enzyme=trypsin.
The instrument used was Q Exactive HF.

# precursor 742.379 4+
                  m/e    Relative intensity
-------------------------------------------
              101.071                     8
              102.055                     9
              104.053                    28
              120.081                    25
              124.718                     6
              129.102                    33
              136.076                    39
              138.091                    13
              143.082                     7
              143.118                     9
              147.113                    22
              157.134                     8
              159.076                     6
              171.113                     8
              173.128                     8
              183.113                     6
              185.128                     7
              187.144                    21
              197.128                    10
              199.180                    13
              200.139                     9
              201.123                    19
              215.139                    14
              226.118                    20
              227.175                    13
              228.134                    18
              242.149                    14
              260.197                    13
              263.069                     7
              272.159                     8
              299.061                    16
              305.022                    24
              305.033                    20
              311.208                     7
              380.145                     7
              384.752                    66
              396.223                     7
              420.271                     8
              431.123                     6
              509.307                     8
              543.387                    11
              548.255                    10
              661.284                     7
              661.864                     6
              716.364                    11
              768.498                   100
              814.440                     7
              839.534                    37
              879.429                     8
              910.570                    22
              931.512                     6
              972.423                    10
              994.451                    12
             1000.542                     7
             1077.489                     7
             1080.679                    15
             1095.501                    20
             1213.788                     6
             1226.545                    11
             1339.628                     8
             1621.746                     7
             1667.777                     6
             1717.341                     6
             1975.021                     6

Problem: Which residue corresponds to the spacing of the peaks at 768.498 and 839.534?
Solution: The observed gap, 71.036, agrees with the residue mass of alanine (A), 71.037.

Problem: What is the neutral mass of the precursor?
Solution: That works out to 2965.487 Da: (m/z − 1.00728) × 4.

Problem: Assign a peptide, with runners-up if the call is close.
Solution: KLLDDMYDTMLEM[+15.9949]DGVGLAAPQIGILK, almost certain, 99%

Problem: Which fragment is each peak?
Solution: 101.071 -> imm(Q) | 102.055 -> imm(E) | 104.053 -> imm(M) | 129.102 -> y1-H2O | 136.076 -> imm(Y) | 143.082 -> internal-AA | 143.118 -> internal-GL-CO | 147.113 -> y1 | 157.134 -> internal-LA-CO | 171.113 -> internal-GL | 185.128 -> internal-LA | 187.144 -> y3²⁺ | 199.180 -> internal-LL-CO | 226.118 -> internal-PQ | 227.175 -> internal-LL | 242.149 -> internal-QI | 260.197 -> y2 | 263.069 -> internal-M[+15.9949]D | 380.145 -> internal-YDT | 384.752 -> y7²⁺ | 396.223 -> internal-PQIG | 420.271 -> y8²⁺ | 509.307 -> internal-PQIGI | 543.387 -> y5 | 548.255 -> b9²⁺ | 716.364 -> b6 | 768.498 -> y7 | 814.440 -> y16²⁺ | 839.534 -> y8 | 879.429 -> b7 | 910.570 -> y9 | 972.423 -> b17²⁺ | 994.451 -> b8 | 1077.489 -> b9-H2O | 1080.679 -> y11 | 1095.501 -> b9 | 1226.545 -> b10 | 1339.628 -> b11

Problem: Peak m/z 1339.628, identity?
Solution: m/z 1339.628 is due to b11, that is, the first 11 residues (KLLDDMYDTML), charge 1+.

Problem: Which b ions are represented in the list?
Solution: b6, b7, b8, b9, b10, b11 and b17.

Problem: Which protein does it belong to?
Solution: Peptide deformylase 1 (defA, P94462), residues 30 to 56.

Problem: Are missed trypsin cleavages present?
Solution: Number missed: 1, directly after K1.